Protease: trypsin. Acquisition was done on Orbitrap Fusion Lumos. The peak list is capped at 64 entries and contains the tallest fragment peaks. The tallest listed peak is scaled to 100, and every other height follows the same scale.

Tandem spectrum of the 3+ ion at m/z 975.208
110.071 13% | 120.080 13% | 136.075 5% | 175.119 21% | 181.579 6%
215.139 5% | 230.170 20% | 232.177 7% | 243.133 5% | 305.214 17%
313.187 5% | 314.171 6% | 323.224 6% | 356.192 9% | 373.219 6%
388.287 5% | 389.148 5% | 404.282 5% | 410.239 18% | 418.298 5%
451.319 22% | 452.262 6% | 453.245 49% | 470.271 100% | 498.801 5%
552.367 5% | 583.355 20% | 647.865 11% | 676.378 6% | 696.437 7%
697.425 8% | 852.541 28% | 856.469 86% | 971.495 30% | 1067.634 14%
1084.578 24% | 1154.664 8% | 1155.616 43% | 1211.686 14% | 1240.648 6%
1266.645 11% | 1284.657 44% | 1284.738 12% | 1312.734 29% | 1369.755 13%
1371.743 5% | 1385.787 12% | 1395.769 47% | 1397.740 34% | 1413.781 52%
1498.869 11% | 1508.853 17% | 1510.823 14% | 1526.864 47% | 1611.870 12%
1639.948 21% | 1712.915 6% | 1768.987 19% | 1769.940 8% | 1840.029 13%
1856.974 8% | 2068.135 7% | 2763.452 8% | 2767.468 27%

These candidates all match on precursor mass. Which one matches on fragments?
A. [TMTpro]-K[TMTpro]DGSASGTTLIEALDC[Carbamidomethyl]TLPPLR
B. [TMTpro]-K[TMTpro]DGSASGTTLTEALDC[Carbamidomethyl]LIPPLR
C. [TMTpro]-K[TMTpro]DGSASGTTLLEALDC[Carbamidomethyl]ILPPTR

It's C: [TMTpro]-K[TMTpro]DGSASGTTLLEALDC[Carbamidomethyl]ILPPTR. Per candidate, the matched b and y ions number 25 for A, 15 for B and 28 for C.

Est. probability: 0.99
Labelled peaks:
175.119: y1
215.139: int(TL)
243.133: int(LE)
305.214: tag ion
314.171: int(LEA)
356.192: y3-NH3
373.219: y3
389.148: int(LDC[Carbamidomethyl])
452.262: y4-H2O
453.245: y4-NH3
470.271: y4
498.801: b4^2
583.355: y5
647.865: b8-H2O^2
696.437: y6
852.541: b2
856.469: y7
971.495: y8
1067.634: b5
1084.578: y9
1154.664: b6
1155.616: y10
1211.686: b7
1266.645: y11-H2O
1284.657: y11
1284.738: a8
1312.734: b8
1385.787: a9
1395.769: b9-H2O
1397.740: y12
1413.781: b9
1498.869: a10
1508.853: b10-H2O
1510.823: y13
1526.864: b10
1611.870: y14
1639.948: b11
1712.915: y15
1768.987: b12
1769.940: y16
1840.029: b13
1856.974: y17
2068.135: b15